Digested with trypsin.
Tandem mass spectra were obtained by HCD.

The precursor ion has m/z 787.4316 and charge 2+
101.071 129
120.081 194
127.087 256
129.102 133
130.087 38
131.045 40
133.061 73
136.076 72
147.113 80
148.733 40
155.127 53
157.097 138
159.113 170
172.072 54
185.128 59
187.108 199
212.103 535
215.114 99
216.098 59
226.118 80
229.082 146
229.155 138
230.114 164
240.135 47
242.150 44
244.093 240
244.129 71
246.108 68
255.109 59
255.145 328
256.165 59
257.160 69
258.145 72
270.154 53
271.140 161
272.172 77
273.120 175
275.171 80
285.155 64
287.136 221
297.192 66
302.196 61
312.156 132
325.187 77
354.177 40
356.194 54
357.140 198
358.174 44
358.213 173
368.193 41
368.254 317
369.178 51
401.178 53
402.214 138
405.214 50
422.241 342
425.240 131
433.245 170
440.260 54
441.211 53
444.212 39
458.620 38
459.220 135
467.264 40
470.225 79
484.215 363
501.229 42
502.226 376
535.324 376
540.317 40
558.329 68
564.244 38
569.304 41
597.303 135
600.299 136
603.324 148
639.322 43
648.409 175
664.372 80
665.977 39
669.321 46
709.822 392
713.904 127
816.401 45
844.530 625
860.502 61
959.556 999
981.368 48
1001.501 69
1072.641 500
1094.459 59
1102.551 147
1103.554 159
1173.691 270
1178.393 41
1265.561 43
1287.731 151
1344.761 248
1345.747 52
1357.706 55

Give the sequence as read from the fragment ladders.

Charge 2+ and m/z 787.4316 put the neutral mass of the precursor at 1572.849 Da.

y ladder, starting at 19.018 for water plus a proton, read from the C-terminus:
y1 147.113: +128.095 = K
y2 275.171: +128.058 = Q
y3 422.241: +147.070 = F
y4 535.324: +113.083 = L/I
y5 648.409: +113.085 = L/I
y7 844.530: +196.121 = a gap that fits P + V (order open)
y8 959.556: +115.026 = D
y9 1072.641: +113.085 = L/I
y10 1173.691: +101.050 = T
y11 1287.731: +114.040 = N
y12 1344.761: +57.030 = G
Delta (MH+ - last y): 229.09 = a gap that fits Q + T (order open)

b ions: N-terminus first, starting mass one proton (1.007):
b1 131.045: +130.038 = S with the terminal +43.01
b2 230.114: +99.069 = V
b3 287.136: +57.022 = G
b4 401.178: +114.042 = N
b5 502.226: +101.048 = T

That gives [Carbamyl]-SVGNTLD[196.121]LLFQK; these steps do not settle the rest. L stands for leucine or isoleucine, which have the same mass.

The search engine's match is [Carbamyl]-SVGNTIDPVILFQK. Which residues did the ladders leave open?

196.121 = PV (calculated 196.121)
Peptide mass: 1572.851 Da (calculated).

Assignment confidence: 99%
Labelled peaks: 101.07: immonium Q, 120.08: immonium F, 129.10: y1-H2O, 130.09: y1-NH3, 131.05: b1, 147.11: y1, 157.10: VG internal, 172.07: GN internal, 212.10: b2-H2O, 216.10: NT internal, 230.11: b2, 255.11: GNT-H2O internal, 257.16: y2-H2O, 258.15: y2-NH3, 271.14: VGN internal, 273.12: GNT internal, 275.17: y2, 287.14: b3, 312.16: DPV internal, 401.18: b4, 405.21: y3-NH3, 422.24: y3, 425.24: IDPV internal, 444.21: NTID internal, 484.22: b5-H2O, 502.23: b5, 535.32: y4, 597.30: b6-H2O, 648.41: y5, 664.37: y12-NH3++, 713.90: y13-NH3++, 844.53: y7, 959.56: y8, 1072.64: y9, 1173.69: y10, 1287.73: y11, 1344.76: y12